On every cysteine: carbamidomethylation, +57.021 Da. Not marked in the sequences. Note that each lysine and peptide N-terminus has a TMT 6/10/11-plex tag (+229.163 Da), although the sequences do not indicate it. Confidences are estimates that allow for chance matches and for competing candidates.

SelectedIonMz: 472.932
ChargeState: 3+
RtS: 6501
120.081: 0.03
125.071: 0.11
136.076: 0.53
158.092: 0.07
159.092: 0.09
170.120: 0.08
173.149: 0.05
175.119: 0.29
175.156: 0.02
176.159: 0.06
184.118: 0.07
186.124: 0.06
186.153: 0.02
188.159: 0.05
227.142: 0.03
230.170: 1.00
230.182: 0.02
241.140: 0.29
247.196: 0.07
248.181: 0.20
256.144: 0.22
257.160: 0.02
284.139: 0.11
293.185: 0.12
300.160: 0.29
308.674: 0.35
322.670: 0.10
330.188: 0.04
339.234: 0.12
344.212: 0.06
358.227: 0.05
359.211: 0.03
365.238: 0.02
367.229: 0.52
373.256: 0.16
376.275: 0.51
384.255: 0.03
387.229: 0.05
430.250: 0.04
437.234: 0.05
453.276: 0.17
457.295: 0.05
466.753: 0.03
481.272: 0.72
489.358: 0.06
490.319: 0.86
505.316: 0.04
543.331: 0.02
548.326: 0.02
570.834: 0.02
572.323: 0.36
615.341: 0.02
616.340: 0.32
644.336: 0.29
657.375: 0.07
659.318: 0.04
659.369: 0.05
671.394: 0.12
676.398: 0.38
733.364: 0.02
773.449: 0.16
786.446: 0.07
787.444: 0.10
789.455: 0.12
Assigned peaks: 376.275 = y1 | 490.319 = y2 | 676.398 = y3 | 773.449 = y4 | 387.229 = y4++ | 367.229 = b1 | 184.118 = b1++ | 481.272 = b2 | 241.140 = b2++ | 644.336 = b3 | 322.670 = b3++ | 659.369 = y3-NH3 | 330.188 = y3-NH3++ | 339.234 = a1 | 453.276 = a2 | 616.340 = a3 | 256.144 = internal PW-CO | 284.139 = internal PW | 136.076 = immonium Y | 159.092 = immonium W | 230.170 = cleaved tag
Putative peptide: HNYPWNK, confident, 99%
Formula: C61[13C]8H99N15[15N]2O15; Protein match: Protein FAM91A1 (FAM91A1, Q658Y4); Residues: 11-17; Measured neutral mass: 1415.774 Da

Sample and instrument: Species: Homo sapiens. Sample conditions: material: lung tissue; clinical group: never-smoker lung adenocarcinoma without EGFR or ALK alteration; extract: tryptic peptides, high-pH reversed-phase fraction, global proteome; fraction: 13. The proteins were cleaved with trypsin. Spectra were recorded on Q Exactive using HCD fragmentation.